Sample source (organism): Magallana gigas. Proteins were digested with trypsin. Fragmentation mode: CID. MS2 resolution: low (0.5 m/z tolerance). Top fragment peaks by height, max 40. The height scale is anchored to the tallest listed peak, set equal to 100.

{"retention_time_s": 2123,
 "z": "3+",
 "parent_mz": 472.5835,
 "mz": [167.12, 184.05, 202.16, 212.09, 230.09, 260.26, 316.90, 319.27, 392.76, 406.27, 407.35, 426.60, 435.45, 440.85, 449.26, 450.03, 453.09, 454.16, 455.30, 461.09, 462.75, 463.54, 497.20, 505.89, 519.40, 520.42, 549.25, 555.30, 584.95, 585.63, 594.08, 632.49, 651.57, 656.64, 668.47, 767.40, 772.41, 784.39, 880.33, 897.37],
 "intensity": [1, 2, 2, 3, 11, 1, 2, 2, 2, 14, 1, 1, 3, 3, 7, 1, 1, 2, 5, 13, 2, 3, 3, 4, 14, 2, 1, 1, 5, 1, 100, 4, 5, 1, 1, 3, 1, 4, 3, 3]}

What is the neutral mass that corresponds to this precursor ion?
1414.729 Da [(m/z − 1.00728) × 3].

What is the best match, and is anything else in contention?
NDPKAEELLSTAK
Reliability: very strong, 99%

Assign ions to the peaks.
* 202.16 = a2
* 212.09 = b2-H2O
* 230.09 = b2
* 316.90 = y6++
* 319.27 = y3
* 392.76 = b7++
* 406.27 = y4
* 407.35 = y4 isotope
* 449.26 = b8++
* 455.30 = b4
* 505.89 = b9++
* 519.40 = y5
* 520.42 = y5 isotope
* 584.95 = y11-H2O++
* 594.08 = y11++
* 632.49 = y6
* 651.57 = y12++
* 767.40 = b7-NH3
* 784.39 = b7
* 897.37 = b8